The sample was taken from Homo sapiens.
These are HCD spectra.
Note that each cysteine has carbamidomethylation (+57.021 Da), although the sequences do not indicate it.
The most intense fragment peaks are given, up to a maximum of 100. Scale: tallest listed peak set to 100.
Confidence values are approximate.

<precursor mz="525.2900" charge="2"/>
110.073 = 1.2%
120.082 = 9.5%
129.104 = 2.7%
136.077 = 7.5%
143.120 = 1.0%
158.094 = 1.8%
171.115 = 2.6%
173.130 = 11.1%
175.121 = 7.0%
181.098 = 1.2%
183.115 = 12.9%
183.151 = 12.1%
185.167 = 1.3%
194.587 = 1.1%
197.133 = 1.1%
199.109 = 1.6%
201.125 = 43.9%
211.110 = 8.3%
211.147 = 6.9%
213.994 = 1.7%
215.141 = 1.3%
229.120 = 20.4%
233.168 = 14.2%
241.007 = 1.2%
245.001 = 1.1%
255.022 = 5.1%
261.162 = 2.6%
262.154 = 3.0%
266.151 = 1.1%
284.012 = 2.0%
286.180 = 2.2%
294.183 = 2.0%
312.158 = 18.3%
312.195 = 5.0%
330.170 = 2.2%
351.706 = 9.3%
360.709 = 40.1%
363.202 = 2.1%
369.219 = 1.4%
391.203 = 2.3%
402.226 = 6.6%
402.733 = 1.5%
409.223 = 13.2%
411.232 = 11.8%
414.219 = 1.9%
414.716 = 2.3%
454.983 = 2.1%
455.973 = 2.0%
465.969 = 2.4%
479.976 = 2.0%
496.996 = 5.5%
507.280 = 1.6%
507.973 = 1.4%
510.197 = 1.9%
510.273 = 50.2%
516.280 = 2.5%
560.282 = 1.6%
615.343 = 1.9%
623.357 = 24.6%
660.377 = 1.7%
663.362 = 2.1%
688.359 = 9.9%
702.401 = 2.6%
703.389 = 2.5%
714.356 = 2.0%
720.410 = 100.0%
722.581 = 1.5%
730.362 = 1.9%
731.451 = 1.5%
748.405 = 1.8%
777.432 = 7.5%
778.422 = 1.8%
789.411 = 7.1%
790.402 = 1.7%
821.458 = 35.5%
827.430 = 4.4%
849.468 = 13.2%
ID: EVTPLTFSR
Match probability: 0.99
Competing matches: none found
Modified residues: none
Mass error: +9.6 ppm
Explained intensity: 73%
Bond coverage: 7 of 8
Observed mass: 1048.565 Da
Order taken from the database: E1-V2
Peak labels: y1 +R at 175.121; y2 +S at 262.154; y3 +F at 409.223; y4 +T at 510.273; y5 +L at 623.357; y6 +P at 720.410; y6^2 at 360.709; y7 +T at 821.458; y7^2 at 411.232; b2 +EV at 229.120; b3 +T at 330.170; y1-NH3 at 158.094; y6-H2O at 702.401; y6-NH3 at 703.389; y6-H2O^2 at 351.706; y7-H2O^2 at 402.226; b2-H2O at 211.110; b3-H2O at 312.158; a2 at 201.125; parent-H2O^2 at 516.280; int(TP-CO) at 171.115; int(TP-H2O) at 181.098; int(PL-CO) at 183.151; int(TP) at 199.109; int(PL) at 211.147; int(LT) at 215.141; int(TPL-H2O) at 294.183; int(TPL) at 312.195; F immonium at 120.082